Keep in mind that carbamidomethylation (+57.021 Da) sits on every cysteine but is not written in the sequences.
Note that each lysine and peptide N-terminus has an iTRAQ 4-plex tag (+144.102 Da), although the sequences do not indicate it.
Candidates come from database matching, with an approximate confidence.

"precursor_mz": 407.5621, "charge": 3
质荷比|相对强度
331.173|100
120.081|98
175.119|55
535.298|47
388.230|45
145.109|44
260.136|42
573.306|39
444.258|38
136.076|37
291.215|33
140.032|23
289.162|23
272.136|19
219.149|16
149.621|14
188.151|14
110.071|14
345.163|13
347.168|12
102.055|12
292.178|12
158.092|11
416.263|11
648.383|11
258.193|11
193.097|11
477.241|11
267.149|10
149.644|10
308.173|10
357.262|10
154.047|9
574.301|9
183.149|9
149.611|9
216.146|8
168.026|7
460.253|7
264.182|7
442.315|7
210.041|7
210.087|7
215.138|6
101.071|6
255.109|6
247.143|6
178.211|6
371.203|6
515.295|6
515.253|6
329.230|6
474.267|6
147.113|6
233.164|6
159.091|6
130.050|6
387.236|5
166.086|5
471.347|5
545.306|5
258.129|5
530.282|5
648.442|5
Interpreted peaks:
y1: 175.119
y2: 289.162
y3: 388.230
y4: 535.298
y5: 648.383
b1: 216.146
b2: 331.173
b3: 444.258
b4: 573.306
y1-NH3: 158.092
y2-NH3: 272.136
y3-NH3: 371.203
a1: 188.151
a3: 416.263
a4: 545.306
int. FV-CO: 219.149
int. FV: 247.143
imm. E: 102.055
imm. F: 120.081
intact tag: 145.109
Best hit: ADIELFVNR (confidence 0.99)
Modifications: only the fixed ones
Monoisotopic mass: 1219.6683 Da
Mass error: -3.1 ppm
Bonds covered: 8 of 8
Organism: Mus musculus

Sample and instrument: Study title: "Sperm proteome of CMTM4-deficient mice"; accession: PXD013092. The sample was sourced from Mus musculus. Sample details: material: sperm; itraq mix: Cmtm4 knockout and wild type. Enzyme: trypsin. Acquired on Q Exactive.